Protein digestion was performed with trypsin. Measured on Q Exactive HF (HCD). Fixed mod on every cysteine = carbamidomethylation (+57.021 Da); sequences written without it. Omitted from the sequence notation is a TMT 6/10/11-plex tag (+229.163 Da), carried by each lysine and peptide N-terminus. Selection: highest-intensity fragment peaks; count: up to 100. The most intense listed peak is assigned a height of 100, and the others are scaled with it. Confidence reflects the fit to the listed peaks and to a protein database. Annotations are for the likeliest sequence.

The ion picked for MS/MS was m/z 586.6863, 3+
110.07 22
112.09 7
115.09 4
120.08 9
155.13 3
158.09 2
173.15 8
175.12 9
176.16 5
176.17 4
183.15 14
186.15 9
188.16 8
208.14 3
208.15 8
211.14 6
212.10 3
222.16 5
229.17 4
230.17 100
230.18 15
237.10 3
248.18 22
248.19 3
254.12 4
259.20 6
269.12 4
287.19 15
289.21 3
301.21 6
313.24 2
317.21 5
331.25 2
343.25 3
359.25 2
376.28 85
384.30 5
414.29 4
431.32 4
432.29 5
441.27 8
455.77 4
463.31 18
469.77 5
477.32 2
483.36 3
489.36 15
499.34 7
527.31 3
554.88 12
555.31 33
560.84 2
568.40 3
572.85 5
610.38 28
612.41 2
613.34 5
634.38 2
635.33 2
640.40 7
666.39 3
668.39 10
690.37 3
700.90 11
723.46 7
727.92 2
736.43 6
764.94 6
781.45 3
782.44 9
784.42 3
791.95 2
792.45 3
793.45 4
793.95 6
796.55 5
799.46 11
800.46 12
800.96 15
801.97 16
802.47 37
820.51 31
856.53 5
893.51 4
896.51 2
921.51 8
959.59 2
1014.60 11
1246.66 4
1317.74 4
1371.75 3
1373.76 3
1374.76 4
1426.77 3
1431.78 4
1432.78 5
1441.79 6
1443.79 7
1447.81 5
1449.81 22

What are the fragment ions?
112.09 [immonium R-NH3] | 120.08 [immonium F] | 230.17 [tag ion] | 259.20 [a1] | 269.12 [int(PGN)] | 287.19 [b1] | 359.25 [y1-NH3] | 376.28 [y1] | 441.27 [b3] | 463.31 [y2] | 469.77 [b7^2] | 527.31 [a4] | 555.31 [b4] | 610.38 [y3] | 640.40 [a5] | 668.39 [b5] | 723.46 [y4] | 727.92 [y11-NH3^2] | 736.43 [y11^2] | 782.44 [b6] | 820.51 [y5] | 921.51 [b7-NH3] | 959.59 [y6-NH3]

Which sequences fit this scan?
GPGNLNRPIFSK
Assignment confidence: 99%